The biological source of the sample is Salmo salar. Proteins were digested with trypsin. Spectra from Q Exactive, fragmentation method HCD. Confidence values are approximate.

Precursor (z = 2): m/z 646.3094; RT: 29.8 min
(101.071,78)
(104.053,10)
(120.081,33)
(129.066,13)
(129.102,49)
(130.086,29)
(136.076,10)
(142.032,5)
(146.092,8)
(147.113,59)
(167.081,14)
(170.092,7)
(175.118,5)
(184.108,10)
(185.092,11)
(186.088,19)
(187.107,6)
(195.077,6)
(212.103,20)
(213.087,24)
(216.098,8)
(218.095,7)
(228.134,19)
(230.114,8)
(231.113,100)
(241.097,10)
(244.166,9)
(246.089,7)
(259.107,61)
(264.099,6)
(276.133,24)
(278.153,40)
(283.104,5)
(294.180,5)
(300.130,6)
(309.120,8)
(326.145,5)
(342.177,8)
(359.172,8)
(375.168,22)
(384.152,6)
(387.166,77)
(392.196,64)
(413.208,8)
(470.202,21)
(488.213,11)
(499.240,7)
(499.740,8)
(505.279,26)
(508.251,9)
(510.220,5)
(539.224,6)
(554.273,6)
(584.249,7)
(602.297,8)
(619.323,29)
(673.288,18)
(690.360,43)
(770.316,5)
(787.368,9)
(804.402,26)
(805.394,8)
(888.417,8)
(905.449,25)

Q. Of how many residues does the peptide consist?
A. It contains 11 residues.

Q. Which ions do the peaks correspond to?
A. 101.071 is Q immonium | 104.053 is M immonium | 120.081 is F immonium | 129.102 is y1-H2O | 130.086 is y1-NH3 | 147.113 is y1 | 186.088 is internal-NA | 212.103 is internal-QT-H2O | 216.098 is internal-TN | 218.095 is internal-NM-CO | 228.134 is internal-NI | 230.114 is internal-QT | 231.113 is a2 | 241.097 is b2-H2O | 246.089 is internal-NM | 259.107 is b2 | 276.133 is internal-FQ | 278.153 is y2 | 300.130 is internal-NAN | 342.177 is internal-NIN | 359.172 is a3 | 375.168 is y3-NH3 | 387.166 is b3 | 392.196 is y3 | 470.202 is b4-H2O | 488.213 is b4 | 505.279 is y4 | 508.251 is y9-H2O^2 | 584.249 is b5-H2O | 602.297 is y5-NH3 | 619.323 is y5 | 673.288 is b6 | 690.360 is y6 | 770.316 is b7-NH3 | 787.368 is y7-NH3 | 804.402 is y7 | 888.417 is y8-NH3 | 905.449 is y8

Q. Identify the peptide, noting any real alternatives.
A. [Gln->pyro-Glu]-QFQTNANINMK, very strong, 99%

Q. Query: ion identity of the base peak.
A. Peak at m/z 231.113, assigned a2: the first 2 residues (QF), charge 1+, minus CO.

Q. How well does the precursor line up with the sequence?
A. The theoretical m/z is 646.3086, which gives an error of +1.2 ppm.

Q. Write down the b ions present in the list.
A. b2, b3, b4 and b6.

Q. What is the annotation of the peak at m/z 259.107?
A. The peak at m/z 259.107 comes from b2, that is, the first 2 residues (QF), charge 1+.